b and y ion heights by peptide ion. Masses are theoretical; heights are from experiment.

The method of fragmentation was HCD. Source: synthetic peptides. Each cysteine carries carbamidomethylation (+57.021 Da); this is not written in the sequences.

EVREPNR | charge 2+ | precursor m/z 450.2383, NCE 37
175.119 : 100 y1 | 385.219 : 18 b3 | 385.717 : 69 y6^2 | 386.215 : 76 y3 |
514.262 : 7 b4 | 515.257 : 27 y4 | 725.358 : 11 b6

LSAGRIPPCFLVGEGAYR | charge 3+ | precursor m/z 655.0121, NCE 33
175.119 : 13 y1 | 201.123 : 10 b2 | 338.182 : 2 y2 | 348.214 : 6 b7^2 |
396.740 : 5 b8^2 | 466.241 : 23 y4 | 476.755 : 12 b9^2 | 485.283 : 12 b5 |
550.289 : 27 b10^2 | 595.283 : 12 y5 | 598.367 : 15 b6 | 606.832 : 5 b11^2 |
652.305 : 100 y6 | 683.335 : 7 y12^2 | 695.420 : 2 b7 | 749.398 : 7 b14^2 |
751.373 : 62 y7 | 846.438 : 6 y15^2 | 864.457 : 20 y8 | 881.956 : 18 y16^2 |
925.473 : 20 y17^2 | 952.503 : 22 b9 | 1011.526 : 13 y9 | 1099.572 : 22 b10 |
1171.556 : 2 y10 | 1212.656 : 7 b11 | 1268.609 : 4 y11

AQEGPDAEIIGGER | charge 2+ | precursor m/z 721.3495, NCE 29
175.119 : 9 y1 | 200.103 : 77 b2 | 304.162 : 2 y2 | 329.146 : 17 b3 |
361.183 : 6 y3 | 386.167 : 5 b4 | 418.204 : 51 y4 | 528.770 : 17 y10^2 |
531.289 : 43 y5 | 557.280 : 5 y11^2 | 598.247 : 1 b6 | 621.802 : 4 y12^2 |
644.373 : 36 y6 | 669.284 : 1 b7 | 685.831 : 3 y13^2 | 773.415 : 37 y7 |
798.326 : 2 b8 | 844.452 : 42 y8 | 911.411 : 2 b9 | 959.479 : 12 y9 |
1024.495 : 1 b10 | 1056.532 : 63 y10 | 1113.553 : 100 y11 | 1242.596 : 80 y12

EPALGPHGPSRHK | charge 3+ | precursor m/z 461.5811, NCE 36
147.113 : 6 y1 | 284.172 : 6 y2 | 341.193 : 6 y6^2 | 409.723 : 49 y7^2 |
440.273 : 1 y3 | 458.249 : 19 y8^2 | 486.760 : 48 y9^2 | 527.305 : 2 y4 |
543.302 : 23 y10^2 | 578.820 : 34 y11^2 | 618.815 : 2 b12^2 | 624.358 : 35 y5 |
627.347 : 1 y12^2 | 681.379 : 100 y6 | 818.438 : 26 y7 | 915.491 : 4 y8 |
972.512 : 6 y9

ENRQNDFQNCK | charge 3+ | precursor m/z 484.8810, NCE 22
147.113 : 6 y1 | 211.097 : 1 y3^2 | 244.093 : 1 b2 | 264.630 : 1 b4^2 |
275.126 : 10 y4^2 | 307.143 : 10 y2 | 321.651 : 3 b5^2 | 348.660 : 23 y5^2 |
379.165 : 19 b6^2 | 400.194 : 2 b3 | 406.174 : 6 y6^2 | 421.186 : 83 y3 |
452.699 : 8 b7^2 | 463.195 : 3 y7^2 | 516.728 : 4 b8^2 | 528.253 : 4 b4 |
549.245 : 100 y4 | 573.750 : 1 b9^2 | 605.275 : 11 y9^2 | 642.295 : 4 b5 |
662.297 : 10 y10^2 | 696.313 : 58 y5 | 757.322 : 18 b6 | 811.340 : 15 y6 |
904.391 : 4 b7 | 925.383 : 3 y7

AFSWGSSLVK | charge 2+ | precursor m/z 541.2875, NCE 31
147.113 : 7 y1 | 219.113 : 37 b2 | 246.181 : 6 y2 | 306.145 : 11 b3 |
359.265 : 3 y3 | 388.719 : 4 y7^2 | 432.235 : 2 y8^2 | 446.297 : 5 y4 |
505.769 : 1 y9^2 | 533.329 : 6 y5 | 590.351 : 63 y6 | 776.430 : 39 y7 |
863.462 : 100 y8 | 1010.531 : 2 y9

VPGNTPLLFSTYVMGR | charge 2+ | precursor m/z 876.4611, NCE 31
197.128 : 12 b2 | 469.241 : 17 b5 | 813.392 : 31 y7 | 826.927 : 32 y15^2 |
960.461 : 34 y8 | 1073.545 : 27 y9 | 1186.629 : 17 y10 | 1283.682 : 100 y11 |
1384.729 : 12 y12 | 1555.794 : 16 y14